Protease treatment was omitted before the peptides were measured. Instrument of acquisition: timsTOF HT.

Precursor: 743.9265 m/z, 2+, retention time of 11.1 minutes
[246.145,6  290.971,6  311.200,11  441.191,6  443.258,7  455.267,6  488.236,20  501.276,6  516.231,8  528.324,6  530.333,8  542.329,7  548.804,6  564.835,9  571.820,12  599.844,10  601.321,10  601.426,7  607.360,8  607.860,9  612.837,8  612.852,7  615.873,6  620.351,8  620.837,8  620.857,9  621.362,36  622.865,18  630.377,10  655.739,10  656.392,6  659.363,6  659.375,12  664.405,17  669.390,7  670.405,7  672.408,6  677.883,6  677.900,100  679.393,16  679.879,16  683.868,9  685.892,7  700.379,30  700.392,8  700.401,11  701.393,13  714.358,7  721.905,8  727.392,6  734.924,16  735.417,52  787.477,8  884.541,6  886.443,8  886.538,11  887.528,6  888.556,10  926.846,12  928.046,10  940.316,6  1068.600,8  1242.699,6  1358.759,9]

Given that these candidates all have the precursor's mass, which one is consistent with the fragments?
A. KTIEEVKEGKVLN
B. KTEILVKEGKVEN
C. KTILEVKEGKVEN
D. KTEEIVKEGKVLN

D, KTEEIVKEGKVLN.

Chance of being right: 0.99
Peaks accounted for: {"y2": 246.145, "b4": 488.236, "y5": 530.333, "y10++": 564.835, "b10++": 571.820, "b5": 601.321, "b11-NH3++": 612.852, "y11-H2O++": 620.351, "y11-NH3++": 620.837, "y11-H2O++ M+1": 620.857, "b11++": 621.362, "y6": 659.375, "b12-NH3++": 669.390, "b12++": 677.900, "y12++": 679.879, "b6": 700.392, "parent-H2O++": 734.924, "parent-NH3++": 735.417, "y7": 787.477, "y8": 886.538, "y12": 1358.759}